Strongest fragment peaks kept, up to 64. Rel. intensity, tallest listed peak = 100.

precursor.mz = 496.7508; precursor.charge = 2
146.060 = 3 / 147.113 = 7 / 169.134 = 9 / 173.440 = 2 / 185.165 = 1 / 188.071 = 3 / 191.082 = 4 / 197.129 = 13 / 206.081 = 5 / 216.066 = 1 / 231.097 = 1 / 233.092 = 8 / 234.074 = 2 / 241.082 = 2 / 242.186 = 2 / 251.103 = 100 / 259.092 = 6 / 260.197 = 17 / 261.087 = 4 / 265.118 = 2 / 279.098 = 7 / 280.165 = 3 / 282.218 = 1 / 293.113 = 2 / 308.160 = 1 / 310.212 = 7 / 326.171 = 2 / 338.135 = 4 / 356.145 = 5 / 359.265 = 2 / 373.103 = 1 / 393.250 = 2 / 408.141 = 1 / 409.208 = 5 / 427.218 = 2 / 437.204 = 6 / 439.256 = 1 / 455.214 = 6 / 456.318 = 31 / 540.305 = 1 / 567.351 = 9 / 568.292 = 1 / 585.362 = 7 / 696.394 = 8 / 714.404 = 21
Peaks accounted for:
251.103: a2+
456.318: y4+
714.404: y6+
260.197: y2+
197.129: int. PV
567.351: y5-H2O+
169.134: int. PV-CO
696.394: y6-H2O+
147.113: y1+
279.098: b2+
310.212: int. PVI
585.362: y5+
259.092: int. EE
455.214: int. EEPV
356.145: int. EEP
338.135: int. EEP-H2O
261.087: b2-H2O+
242.186: y2-H2O+
359.265: y3+
265.118: int. YE-CO
241.082: int. EE-H2O
326.171: int. EPV
293.113: int. YE
439.256: int. EPVI
408.141: b3+
308.160: int. EPV-H2O
231.097: int. EE-CO
Best match: DYEEPVIK (prob. 0.99)
Molecular formula: C45H69N9O16
Theoretical neutral mass: 991.4862 Da
Error: +0.8 ppm
Explained intensity: 84%
Cleavages seen: 6 of 7
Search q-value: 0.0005
Precursor neutral mass: 991.487 Da

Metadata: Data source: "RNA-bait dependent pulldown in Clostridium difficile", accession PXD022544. Organism(s): Clostridioides difficile 630. Recorded for this sample: strain: 630; material: cell lysate; extract: RNA-bait pull-down eluate (streptavidin beads). Proteins were cut into peptides with trypsin. Instrument: Orbitrap Fusion, HCD.